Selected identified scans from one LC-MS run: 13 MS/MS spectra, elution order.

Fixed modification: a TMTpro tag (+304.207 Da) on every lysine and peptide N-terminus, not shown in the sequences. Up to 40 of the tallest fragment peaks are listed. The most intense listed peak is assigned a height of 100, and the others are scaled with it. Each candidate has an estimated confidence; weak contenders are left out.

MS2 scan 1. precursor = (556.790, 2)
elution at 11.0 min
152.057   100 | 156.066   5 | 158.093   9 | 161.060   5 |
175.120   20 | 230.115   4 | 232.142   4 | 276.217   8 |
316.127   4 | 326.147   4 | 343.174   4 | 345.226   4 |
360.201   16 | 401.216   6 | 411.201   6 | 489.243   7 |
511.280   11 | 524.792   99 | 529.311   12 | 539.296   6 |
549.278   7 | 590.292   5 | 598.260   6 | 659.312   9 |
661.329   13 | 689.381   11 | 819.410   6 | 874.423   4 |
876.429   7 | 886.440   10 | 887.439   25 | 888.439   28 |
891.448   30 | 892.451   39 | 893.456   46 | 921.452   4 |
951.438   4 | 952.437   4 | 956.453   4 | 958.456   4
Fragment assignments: [(158.093, "y1-NH3"), (175.120, "y1"), (232.142, "y2"), (343.174, "y3-NH3"), (360.201, "y3"), (489.243, "y4"), (524.792, "parent-CH4SO^2"), (590.292, "y5"), (661.329, "y6"), (689.381, "b4-CH4SO")]
Proposed peptide: M[Oxidation]ATEQGR
Posterior probability: 90%
Close rivals: nothing close

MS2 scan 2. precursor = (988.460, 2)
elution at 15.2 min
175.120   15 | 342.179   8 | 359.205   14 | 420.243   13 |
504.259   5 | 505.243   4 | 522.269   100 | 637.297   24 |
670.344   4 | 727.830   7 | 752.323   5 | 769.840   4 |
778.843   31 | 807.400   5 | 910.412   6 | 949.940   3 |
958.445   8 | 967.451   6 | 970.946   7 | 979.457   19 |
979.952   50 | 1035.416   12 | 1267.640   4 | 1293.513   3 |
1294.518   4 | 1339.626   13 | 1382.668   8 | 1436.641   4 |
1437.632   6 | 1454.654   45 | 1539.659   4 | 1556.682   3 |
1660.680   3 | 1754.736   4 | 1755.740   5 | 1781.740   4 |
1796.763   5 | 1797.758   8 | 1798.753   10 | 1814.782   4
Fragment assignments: [(175.120, "y1"), (342.179, "y3-NH3"), (359.205, "y3"), (420.243, "b1"), (504.259, "y4-H2O"), (505.243, "y4-NH3"), (522.269, "y4"), (637.297, "y5"), (670.344, "b3"), (727.830, "b10^2"), (752.323, "y6"), (769.840, "y13-H2O^2"), (778.843, "y13^2"), (807.400, "b4"), (979.457, "parent-H2O^2"), (979.952, "parent-NH3^2"), (1339.626, "b9"), (1436.641, "b10-H2O"), (1437.632, "b10-NH3"), (1454.654, "b10"), (1539.659, "y13-NH3"), (1556.682, "y13")]
Proposed peptide: DYSHSSSRDDYPSR
Posterior probability: 99%
Close rivals: nothing close

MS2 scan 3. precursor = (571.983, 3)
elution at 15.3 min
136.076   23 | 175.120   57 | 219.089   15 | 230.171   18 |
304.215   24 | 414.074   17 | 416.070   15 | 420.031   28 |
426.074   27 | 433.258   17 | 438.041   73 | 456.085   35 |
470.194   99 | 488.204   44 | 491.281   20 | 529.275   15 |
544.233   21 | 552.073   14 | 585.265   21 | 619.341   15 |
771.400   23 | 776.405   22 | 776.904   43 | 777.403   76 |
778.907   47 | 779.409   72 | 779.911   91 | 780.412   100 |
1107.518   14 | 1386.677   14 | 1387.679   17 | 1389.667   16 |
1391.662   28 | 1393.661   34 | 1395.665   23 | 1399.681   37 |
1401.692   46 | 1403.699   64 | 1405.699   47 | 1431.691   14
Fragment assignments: [(175.120, "y1"), (304.215, "y2^2"), (433.258, "y4^2"), (491.281, "b2"), (619.341, "b3"), (1107.518, "b7")]
Proposed peptide: GEQTEEEKR
Posterior probability: 90%
Close rivals: nothing close

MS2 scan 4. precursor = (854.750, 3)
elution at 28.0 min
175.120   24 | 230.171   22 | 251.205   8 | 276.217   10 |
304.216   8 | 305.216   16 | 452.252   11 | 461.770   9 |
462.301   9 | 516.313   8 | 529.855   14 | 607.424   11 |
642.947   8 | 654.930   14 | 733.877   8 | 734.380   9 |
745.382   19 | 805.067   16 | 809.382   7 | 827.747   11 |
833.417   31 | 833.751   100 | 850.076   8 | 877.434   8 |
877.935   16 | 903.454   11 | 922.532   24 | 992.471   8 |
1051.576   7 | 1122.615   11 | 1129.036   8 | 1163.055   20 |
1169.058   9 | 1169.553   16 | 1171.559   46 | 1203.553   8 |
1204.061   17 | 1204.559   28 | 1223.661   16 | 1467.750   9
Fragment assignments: [(175.120, "y1"), (304.216, "y2^2"), (305.216, "intact tag"), (452.252, "b1"), (461.770, "y5^2"), (516.313, "b2-CH4SO"), (607.424, "y2"), (733.877, "y10^2"), (734.380, "y10^2 iso1"), (745.382, "b4-CH4SO"), (809.382, "b4"), (833.417, "parent-CH4SO^3"), (877.434, "y13^2"), (877.935, "y13^2 iso1"), (903.454, "b6-CH4SO"), (922.532, "y5"), (1051.576, "y6"), (1122.615, "y7"), (1223.661, "y8")]
Proposed peptide: M[Oxidation]QNDSAENETAEGEEKR
Posterior probability: 99%
Close rivals: nothing close

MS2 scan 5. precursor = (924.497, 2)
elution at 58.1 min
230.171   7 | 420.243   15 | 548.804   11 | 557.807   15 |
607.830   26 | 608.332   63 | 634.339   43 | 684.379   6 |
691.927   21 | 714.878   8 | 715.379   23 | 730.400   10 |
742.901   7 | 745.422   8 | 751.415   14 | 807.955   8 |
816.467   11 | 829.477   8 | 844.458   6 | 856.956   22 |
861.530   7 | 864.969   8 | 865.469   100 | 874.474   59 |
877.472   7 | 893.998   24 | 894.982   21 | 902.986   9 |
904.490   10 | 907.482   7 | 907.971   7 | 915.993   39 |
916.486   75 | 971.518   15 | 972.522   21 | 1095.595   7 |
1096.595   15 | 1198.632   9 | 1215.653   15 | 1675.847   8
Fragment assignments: [(420.243, "b1"), (607.830, "y10^2"), (634.339, "b3"), (714.878, "y12^2"), (745.422, "y6"), (864.969, "b12^2"), (874.474, "y7"), (877.472, "b5"), (971.518, "y8"), (1198.632, "b8-H2O")]
Proposed peptide: DVDSRPEIQRLDT
Posterior probability: 99%
Close rivals: nothing close

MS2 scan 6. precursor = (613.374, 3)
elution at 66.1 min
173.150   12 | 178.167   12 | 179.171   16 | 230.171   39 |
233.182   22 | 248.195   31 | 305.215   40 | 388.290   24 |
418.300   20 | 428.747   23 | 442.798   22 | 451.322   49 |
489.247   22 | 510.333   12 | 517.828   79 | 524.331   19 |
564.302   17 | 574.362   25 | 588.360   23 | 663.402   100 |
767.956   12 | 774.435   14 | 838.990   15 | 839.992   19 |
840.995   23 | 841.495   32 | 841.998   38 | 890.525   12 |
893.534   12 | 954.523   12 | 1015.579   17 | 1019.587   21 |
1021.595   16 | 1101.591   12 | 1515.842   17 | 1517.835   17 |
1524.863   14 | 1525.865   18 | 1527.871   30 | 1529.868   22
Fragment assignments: [(305.215, "intact tag"), (442.798, "b2^2"), (451.322, "y1"), (524.331, "b3^2"), (588.360, "b4^2"), (663.402, "y3"), (774.435, "y4-NH3"), (954.523, "y5"), (1101.591, "y6")]
Proposed peptide: KFYQPDK
Posterior probability: 99%
Close rivals: nothing close

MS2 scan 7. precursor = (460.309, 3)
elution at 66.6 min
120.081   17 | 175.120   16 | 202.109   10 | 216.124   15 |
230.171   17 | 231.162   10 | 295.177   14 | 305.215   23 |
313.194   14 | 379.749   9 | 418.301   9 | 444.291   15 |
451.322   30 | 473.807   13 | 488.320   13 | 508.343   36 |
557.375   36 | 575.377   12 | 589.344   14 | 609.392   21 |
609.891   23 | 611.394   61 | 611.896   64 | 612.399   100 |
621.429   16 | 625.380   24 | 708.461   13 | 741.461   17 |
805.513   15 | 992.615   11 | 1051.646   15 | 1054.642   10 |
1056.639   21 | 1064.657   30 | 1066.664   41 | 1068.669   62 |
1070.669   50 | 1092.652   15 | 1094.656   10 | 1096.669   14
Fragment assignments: [(231.162, "b1^2"), (305.215, "intact tag"), (379.749, "b4^2"), (451.322, "y1"), (508.343, "y2"), (557.375, "b2-NH3"), (621.429, "y3"), (708.461, "y4"), (741.461, "b4-NH3"), (805.513, "y5")]
Proposed peptide: RLPSLGK
Posterior probability: 99%
Close rivals: nothing close

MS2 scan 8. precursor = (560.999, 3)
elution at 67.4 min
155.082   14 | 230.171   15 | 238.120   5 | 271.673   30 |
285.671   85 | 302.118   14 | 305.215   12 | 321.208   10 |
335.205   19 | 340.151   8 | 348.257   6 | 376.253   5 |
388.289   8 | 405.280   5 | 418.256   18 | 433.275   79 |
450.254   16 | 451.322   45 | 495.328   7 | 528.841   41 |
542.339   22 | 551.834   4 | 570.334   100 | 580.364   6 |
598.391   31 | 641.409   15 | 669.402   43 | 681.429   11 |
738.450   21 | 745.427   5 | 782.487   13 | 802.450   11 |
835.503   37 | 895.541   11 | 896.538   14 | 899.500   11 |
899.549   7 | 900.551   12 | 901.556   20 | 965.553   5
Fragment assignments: [(155.082, "PG internal"), (285.671, "b2^2"), (302.118, "PGM[Oxidation] internal"), (305.215, "intact tag"), (335.205, "b3^2"), (405.280, "a1"), (418.256, "y5-CH4SO^2"), (433.275, "b1"), (450.254, "y5^2"), (451.322, "y1"), (542.339, "a2"), (570.334, "b2"), (598.391, "y2"), (641.409, "a3"), (669.402, "b3"), (681.429, "y3-CH4SO"), (738.450, "y4-CH4SO"), (745.427, "y3"), (782.487, "b4"), (802.450, "y4"), (835.503, "y5-CH4SO"), (899.500, "y5")]
Proposed peptide: QHVIPGM[Oxidation]FK
Posterior probability: 99%
Close rivals: nothing close

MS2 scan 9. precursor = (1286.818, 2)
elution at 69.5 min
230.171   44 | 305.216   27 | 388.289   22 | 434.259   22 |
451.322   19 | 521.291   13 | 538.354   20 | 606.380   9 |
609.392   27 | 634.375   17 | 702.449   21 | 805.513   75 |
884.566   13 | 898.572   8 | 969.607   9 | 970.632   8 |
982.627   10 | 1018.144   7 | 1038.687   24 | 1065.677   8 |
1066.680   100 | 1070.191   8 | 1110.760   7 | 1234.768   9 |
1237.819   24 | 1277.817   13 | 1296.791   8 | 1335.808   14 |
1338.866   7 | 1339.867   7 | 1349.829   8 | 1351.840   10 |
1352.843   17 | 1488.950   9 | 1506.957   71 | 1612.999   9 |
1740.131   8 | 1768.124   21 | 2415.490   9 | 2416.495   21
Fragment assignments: [(305.216, "intact tag"), (434.259, "b1"), (451.322, "y1"), (521.291, "b2"), (538.354, "y2"), (606.380, "a3"), (609.392, "y3"), (634.375, "b3"), (702.449, "KPAT internal"), (805.513, "y5"), (884.566, "b8^2"), (898.572, "PATKPV internal"), (982.627, "b10^2"), (1018.144, "b11^2"), (1038.687, "a4"), (1066.680, "b4"), (1070.191, "y12^2"), (1234.768, "b6"), (1237.819, "y6"), (1277.817, "parent-H2O^2"), (1335.808, "b7"), (1338.866, "y7"), (1339.867, "y7 iso1"), (1488.950, "y9-H2O"), (1506.957, "y9"), (1740.131, "a8"), (1768.124, "b8")]
Proposed peptide: ESLKPATKPVASK
Posterior probability: 99%
Close rivals: nothing close

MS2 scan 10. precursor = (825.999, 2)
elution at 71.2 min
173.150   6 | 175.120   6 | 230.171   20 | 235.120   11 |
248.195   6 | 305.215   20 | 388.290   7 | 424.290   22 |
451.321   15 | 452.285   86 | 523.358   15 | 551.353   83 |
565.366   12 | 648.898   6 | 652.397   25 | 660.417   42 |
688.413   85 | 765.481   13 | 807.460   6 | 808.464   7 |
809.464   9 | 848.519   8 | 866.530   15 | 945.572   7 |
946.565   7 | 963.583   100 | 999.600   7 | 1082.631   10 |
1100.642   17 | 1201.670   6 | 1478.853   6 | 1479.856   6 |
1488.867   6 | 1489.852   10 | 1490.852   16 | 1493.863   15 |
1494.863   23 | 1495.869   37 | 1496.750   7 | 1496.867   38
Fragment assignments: [(235.120, "HP internal"), (305.215, "intact tag"), (424.290, "a1"), (451.321, "y1"), (452.285, "b1"), (523.358, "a2"), (551.353, "b2"), (565.366, "y2"), (652.397, "y3"), (660.417, "a3"), (688.413, "b3"), (765.481, "y4"), (848.519, "y5-H2O"), (866.530, "y5"), (945.572, "y6-H2O"), (946.565, "y6-NH3"), (963.583, "y6"), (999.600, "b6"), (1082.631, "y7-H2O"), (1100.642, "y7")]
Proposed peptide: FVHPTLSNK
Posterior probability: 99%
Close rivals: nothing close

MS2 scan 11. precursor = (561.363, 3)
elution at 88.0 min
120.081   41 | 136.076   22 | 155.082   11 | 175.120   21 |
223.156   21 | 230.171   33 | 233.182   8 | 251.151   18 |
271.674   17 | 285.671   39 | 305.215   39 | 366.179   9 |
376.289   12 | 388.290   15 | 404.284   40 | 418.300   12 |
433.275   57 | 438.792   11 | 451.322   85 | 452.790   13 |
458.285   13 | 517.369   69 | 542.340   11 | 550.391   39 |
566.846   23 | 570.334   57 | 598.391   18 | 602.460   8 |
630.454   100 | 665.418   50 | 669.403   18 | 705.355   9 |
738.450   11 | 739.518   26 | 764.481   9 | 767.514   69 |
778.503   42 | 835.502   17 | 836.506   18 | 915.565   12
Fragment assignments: [(223.156, "LH-CO internal"), (251.151, "LH internal"), (305.215, "intact tag"), (366.179, "HLD internal"), (376.289, "a1"), (404.284, "b1"), (451.322, "y1"), (452.790, "b5^2"), (458.285, "y5^2"), (517.369, "b2"), (550.391, "y2"), (566.846, "b7^2"), (602.460, "a3"), (630.454, "b3"), (665.418, "y3"), (739.518, "a4"), (767.514, "b4"), (778.503, "y4"), (915.565, "y5")]
Proposed peptide: VLLHHLDVK
Posterior probability: 99%
Close rivals: nothing close

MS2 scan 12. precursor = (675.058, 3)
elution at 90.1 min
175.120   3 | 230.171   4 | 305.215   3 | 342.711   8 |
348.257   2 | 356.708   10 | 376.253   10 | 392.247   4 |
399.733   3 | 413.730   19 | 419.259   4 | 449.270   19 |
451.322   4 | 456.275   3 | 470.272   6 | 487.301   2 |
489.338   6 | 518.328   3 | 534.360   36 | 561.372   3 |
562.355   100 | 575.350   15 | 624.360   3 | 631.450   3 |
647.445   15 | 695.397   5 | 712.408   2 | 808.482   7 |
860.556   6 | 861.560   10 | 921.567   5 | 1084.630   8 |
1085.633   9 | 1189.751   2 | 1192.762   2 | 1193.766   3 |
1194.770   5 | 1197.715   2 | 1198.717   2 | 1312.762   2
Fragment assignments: [(175.120, "y1"), (305.215, "intact tag"), (356.708, "b4^2"), (413.730, "b5^2"), (419.259, "b1"), (470.272, "b6^2"), (487.301, "y4"), (518.328, "b2"), (575.350, "b3"), (624.360, "y5"), (695.397, "y6"), (712.408, "b4"), (808.482, "y7"), (921.567, "y8"), (1084.630, "y9"), (1085.633, "y9 iso1"), (1197.715, "y10"), (1198.717, "y10 iso1")]
Proposed peptide: NVGHNIYILAHQLAR
Posterior probability: 99%
Close rivals: nothing close

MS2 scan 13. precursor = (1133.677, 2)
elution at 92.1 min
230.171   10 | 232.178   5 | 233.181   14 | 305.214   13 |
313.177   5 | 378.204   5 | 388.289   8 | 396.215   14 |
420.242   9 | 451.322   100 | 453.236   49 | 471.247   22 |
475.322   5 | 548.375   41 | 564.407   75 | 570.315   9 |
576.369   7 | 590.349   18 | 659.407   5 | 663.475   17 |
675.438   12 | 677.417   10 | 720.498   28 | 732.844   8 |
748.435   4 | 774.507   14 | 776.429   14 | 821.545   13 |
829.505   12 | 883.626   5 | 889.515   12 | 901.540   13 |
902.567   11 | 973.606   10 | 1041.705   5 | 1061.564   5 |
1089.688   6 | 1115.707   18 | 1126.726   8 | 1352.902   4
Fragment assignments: [(305.214, "intact tag"), (451.322, "y1"), (471.247, "ELVE internal"), (475.322, "b2"), (548.375, "y2"), (576.369, "b3"), (659.407, "y3-H2O"), (675.438, "b4"), (677.417, "y3"), (774.507, "b5"), (902.567, "b6"), (973.606, "b7")]
Proposed peptide: GLTVVQAFQELVEPK
Posterior probability: 99%
Close rivals: nothing close

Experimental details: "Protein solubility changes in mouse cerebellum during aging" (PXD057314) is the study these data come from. This one is from Mus musculus. The study examines how protein solubility in mouse cerebellum changes with age, profiling soluble and insoluble (insolubilome) tissue fractions. Samples were pooled in one 18-plex TMT set, and each run is one basic pH reverse phase fraction of that pooled mix. Conditions of this sample: run type: fraction series; material: cerebellum; fraction: 30. Protease: trypsin. Spectra from Orbitrap Exploris 480, fragmentation method HCD.